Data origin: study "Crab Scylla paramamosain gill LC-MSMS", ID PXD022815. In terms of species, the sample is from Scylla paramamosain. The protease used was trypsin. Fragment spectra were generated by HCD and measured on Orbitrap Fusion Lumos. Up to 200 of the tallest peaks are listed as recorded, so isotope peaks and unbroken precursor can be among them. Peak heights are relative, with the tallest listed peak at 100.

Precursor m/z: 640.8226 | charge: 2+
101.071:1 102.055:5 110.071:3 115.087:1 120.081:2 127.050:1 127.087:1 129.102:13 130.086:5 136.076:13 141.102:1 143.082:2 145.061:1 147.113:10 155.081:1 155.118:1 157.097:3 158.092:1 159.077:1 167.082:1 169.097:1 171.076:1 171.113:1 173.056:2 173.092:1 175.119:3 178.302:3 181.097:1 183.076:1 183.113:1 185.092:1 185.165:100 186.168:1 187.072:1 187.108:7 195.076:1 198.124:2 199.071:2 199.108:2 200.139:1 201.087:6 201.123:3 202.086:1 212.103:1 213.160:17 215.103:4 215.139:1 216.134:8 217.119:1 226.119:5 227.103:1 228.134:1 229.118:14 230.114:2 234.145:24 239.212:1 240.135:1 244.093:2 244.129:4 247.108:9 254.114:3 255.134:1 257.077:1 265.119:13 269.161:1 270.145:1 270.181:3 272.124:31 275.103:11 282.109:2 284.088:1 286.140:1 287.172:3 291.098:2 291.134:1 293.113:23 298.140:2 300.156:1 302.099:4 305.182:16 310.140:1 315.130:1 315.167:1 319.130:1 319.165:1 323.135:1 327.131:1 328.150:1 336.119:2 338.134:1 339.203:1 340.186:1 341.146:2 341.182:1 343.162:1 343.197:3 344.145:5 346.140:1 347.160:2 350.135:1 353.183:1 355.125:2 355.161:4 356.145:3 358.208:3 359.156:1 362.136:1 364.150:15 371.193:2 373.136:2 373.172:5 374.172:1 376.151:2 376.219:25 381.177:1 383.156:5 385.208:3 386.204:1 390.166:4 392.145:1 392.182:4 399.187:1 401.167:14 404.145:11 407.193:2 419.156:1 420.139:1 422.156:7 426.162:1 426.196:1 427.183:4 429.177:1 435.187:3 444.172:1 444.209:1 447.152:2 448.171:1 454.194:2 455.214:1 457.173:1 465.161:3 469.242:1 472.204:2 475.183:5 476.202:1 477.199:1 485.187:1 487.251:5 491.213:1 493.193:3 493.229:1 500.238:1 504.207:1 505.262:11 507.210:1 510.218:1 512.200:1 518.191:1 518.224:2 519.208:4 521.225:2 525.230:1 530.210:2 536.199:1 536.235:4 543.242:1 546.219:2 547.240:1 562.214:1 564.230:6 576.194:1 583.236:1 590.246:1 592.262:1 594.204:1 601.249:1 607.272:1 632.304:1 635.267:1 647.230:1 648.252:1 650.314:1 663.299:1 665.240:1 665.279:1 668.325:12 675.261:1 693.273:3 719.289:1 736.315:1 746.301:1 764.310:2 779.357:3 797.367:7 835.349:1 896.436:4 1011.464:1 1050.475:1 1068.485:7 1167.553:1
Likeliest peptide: LVGDVEYEAASK, 99%
Elemental formula: C56H89N13O21
Monoisotopic mass: 1279.6296 Da
Explained intensity: 70%
Cleavages seen: 11 of 11
Protein: C-1-tetrahydrofolate synthase, cytoplasmic (O3P69_012202, A0AAW0TC43)
Location: 330-341
Protein's organism: Scylla paramamosain
Order not shown by the fragments: none
Fragment matches: 102.055 (Imm-E) | 115.087 (int. AA-CO) | 129.102 (y1-H2O) | 130.086 (y1-NH3) | 136.076 (Imm-Y) | 143.082 (int. AA) | 145.061 (int. GD-CO) | 147.113 (y1) | 157.097 (int. VG) | 159.077 (int. AS) | 173.056 (int. GD) | 173.092 (int. EA-CO) | 183.076 (int. EA-H2O) | 185.165 (a2) | 186.168 (a2+i) | 187.108 (int. DV-CO) | 201.087 (int. EA) | 201.123 (int. VE-CO) | 212.103 (int. AAS-H2O) | 213.160 (b2) | 215.103 (int. DV) | 216.134 (y2-H2O) | 217.119 (y2-NH3) | 229.118 (int. VE) | 230.114 (int. AAS) | 234.145 (y2) | 265.119 (int. EY-CO) | 270.181 (b3) | 272.124 (int. VGD) | 275.103 (int. EY-H2O) | 287.172 (y3-H2O) | 293.113 (int. EY) | 305.182 (y3) | 344.145 (int. DVE) | 346.140 (int. YEA-H2O) | 358.208 (y4-H2O) | 359.156 (int. EAAS) | 364.150 (int. YEA) | 371.193 (int. VGDV) | 374.172 (int. VEY-H2O) | 376.219 (y4) | 385.208 (b4) | 392.182 (int. VEY) | 399.187 (y7(2+)) | 401.167 (int. GDVE) | 404.145 (int. EYE-H2O) | 422.156 (int. EYE) | 435.187 (int. YEAA) | 487.251 (y5-H2O) | 493.193 (int. EYEA) | 505.262 (y5) | 507.210 (int. DVEY) | 521.225 (int. VEYE) | 632.304 (p-NH3(2+)) | 650.314 (y6-H2O) | 668.325 (y6) | 779.357 (y7-H2O) | 797.367 (y7) | 896.436 (y8) | 1011.464 (y9) | 1050.475 (y10-H2O) | 1068.485 (y10) | 1167.553 (y11)